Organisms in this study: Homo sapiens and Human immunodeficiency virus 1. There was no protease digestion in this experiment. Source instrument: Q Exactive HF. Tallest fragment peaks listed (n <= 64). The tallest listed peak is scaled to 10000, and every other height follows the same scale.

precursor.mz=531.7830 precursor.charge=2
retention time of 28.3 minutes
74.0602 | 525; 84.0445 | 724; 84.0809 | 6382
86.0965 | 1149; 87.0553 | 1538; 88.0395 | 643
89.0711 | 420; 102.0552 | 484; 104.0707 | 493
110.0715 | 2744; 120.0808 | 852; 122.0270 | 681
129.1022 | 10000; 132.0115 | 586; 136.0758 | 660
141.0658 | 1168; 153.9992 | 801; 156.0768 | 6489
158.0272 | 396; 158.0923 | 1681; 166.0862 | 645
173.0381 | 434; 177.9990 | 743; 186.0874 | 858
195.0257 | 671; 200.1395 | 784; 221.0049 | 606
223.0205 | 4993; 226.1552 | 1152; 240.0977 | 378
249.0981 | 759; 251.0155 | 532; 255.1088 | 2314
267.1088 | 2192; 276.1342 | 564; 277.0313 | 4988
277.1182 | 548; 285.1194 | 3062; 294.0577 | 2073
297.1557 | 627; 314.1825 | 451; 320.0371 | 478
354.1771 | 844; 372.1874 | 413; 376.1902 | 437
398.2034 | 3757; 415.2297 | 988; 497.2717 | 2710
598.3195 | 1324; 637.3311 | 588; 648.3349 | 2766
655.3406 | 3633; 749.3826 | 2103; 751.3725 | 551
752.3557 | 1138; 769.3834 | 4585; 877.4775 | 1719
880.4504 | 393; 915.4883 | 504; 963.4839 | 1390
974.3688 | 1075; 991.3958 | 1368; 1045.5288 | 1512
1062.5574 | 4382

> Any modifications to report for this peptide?
No reportable modification.

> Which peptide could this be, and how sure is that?
NAKTPKEQF 0.99

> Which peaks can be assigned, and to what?
84.08: immonium K-NH3, 1062.56: precursor, 398.20: b(4)-NH3, 648.33: y(5), 749.38: y(6), 877.48: y(7), 158.09: a(2), 87.06: a(1), 415.23: b(4), 186.09: b(2), 120.08: immonium F, 84.04: immonium E-H2O, 166.09: y(1), 297.16: b(3)-NH3, 276.13: y(2)-H2O, 277.12: y(2)-NH3, 74.06: immonium T, 102.06: immonium E, 314.18: b(3), 880.45: b(8)-NH3

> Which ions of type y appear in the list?
y1, y5, y6 and y7.

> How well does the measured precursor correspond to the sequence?
The calculated m/z comes out at 531.7826, for an error of +0.8 ppm.

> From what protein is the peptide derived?
Multiple inositol polyphosphate phosphatase 1 (MINPP1, Q9UNW1, Homo sapiens), residues 424 to 432.

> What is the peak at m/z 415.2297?
The signal at m/z 415.2297 corresponds to b(4), namely the first 4 residues (NAKT), charge 1+.